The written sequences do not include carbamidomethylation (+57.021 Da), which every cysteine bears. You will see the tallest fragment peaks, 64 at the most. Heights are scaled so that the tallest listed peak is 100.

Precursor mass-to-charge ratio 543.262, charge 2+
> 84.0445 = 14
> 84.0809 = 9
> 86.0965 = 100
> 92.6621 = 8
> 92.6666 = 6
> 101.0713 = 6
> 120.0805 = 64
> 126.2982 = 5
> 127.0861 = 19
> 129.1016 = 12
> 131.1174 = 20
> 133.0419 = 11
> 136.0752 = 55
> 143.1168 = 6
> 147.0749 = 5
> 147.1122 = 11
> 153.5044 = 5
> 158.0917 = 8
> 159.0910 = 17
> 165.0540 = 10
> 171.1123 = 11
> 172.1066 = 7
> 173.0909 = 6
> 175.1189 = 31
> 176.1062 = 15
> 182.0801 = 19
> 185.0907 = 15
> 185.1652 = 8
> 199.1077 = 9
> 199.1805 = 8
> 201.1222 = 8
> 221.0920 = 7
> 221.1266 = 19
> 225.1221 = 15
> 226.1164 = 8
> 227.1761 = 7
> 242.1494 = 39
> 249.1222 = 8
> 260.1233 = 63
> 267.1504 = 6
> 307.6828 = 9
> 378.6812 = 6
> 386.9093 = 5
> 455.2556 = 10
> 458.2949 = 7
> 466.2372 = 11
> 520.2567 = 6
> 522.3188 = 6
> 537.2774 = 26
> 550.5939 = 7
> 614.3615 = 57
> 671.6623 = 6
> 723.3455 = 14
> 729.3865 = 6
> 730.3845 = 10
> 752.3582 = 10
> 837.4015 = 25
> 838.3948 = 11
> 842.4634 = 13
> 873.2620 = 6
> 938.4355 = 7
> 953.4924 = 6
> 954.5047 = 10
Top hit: FTNWAQYR
P(correct): 0.99
Backbone bonds with an ion: 6 of 7
Neutral mass: 1084.509 Da
Cleavage: one end was not made by the enzyme
Residues the ladder does not order: Q6-Y7
Ion assignments: Q-NH3 immonium at 84.0445; Q immonium at 101.0713; F immonium at 120.0805; Y immonium at 136.0752; y1-NH3 at 158.0917; W immonium at 159.0910; y1 at 175.1189; a2 at 221.1266; b2 at 249.1222; y3 at 466.2372; y4-NH3 at 520.2567; y4 at 537.2774; y5 at 723.3455; y6 at 837.4015; y7 at 938.4355

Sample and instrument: The sample derives from Homo sapiens. Saliva from people presenting with symptoms suggestive of tuberculosis was profiled by label-free shotgun proteomics to find candidate diagnostic protein biomarkers. Eleven confirmed TB cases were age-matched with eleven patients with other respiratory diseases, and pooled TB and non-TB samples were also run. Recorded for this sample: material: saliva. Digest: trypsin. For these measurements the instrument was Q Exactive and fragmentation was done by HCD.